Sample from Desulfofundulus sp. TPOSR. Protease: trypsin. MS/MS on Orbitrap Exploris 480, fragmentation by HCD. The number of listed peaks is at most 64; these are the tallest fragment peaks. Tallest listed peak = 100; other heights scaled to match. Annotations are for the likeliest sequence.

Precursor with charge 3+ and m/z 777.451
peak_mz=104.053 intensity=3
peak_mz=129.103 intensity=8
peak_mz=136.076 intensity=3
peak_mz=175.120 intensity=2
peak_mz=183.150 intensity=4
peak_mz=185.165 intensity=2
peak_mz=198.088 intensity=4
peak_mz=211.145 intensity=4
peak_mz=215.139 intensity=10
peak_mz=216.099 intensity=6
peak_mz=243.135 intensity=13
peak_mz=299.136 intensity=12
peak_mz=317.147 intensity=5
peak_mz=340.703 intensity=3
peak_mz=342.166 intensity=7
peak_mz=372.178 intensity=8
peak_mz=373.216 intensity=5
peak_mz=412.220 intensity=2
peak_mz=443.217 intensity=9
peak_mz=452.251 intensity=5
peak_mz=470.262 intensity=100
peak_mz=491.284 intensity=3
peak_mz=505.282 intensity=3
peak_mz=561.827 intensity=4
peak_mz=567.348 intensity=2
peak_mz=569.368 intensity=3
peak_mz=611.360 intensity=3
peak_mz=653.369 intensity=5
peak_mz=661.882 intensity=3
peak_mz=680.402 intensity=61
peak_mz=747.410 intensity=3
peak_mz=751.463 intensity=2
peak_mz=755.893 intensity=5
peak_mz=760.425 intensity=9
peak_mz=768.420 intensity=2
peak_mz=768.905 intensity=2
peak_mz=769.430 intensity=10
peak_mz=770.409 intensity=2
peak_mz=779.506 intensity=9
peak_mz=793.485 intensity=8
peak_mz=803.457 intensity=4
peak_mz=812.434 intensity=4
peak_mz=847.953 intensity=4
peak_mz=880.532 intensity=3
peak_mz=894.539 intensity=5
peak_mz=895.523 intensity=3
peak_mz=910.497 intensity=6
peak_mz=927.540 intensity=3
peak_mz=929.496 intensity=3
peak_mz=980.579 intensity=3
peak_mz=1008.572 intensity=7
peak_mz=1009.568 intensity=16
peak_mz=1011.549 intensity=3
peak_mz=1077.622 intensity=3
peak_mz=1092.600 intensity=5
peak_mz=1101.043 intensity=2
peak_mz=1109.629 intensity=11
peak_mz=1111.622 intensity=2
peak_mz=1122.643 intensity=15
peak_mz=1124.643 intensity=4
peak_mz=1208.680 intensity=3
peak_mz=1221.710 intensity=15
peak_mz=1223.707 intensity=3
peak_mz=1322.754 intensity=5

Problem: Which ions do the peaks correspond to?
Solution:
470.262	y4
680.402	y6 +PI
340.703	y6^2
793.485	y7 +I
894.539	y8 +T
1008.572	y9 +N
1109.629	y10 +T
1208.680	y11 +V
243.135	b2 +LQ[Deamidated]
372.178	b3 +E
443.217	b4 +A
910.497	b8
1009.568	b9 +V
505.282	b9^2
1122.643	b10 +L
561.827	b10^2
1221.710	b11 +V
611.360	b11^2
1322.754	b12 +T
661.882	b12^2
769.430	b14^2 +NT
1092.600	b20^2
129.103	y1-H2O
452.251	y4-H2O
653.369	b12-NH3^2
760.425	b14-H2O^2
215.139	a2
183.150	internal-PI-CO
198.088	internal-TN-H2O
211.145	internal-PI
216.099	internal-TN
299.136	internal-TNT-H2O
317.147	internal-TNT
567.348	internal-PIKEV

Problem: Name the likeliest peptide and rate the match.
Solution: LQ[Deamidated]EAPIKEVLVTNTIPIPPEK - 98%

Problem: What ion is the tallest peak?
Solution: At m/z 470.262 the ion is y4, which denotes the last 4 residues (PPEK), charge 1+.

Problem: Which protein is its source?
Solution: Ribose-phosphate pyrophosphokinase (prs, A0A1M6CUL5, Desulfofundulus thermosubterraneus), residues 283 to 303.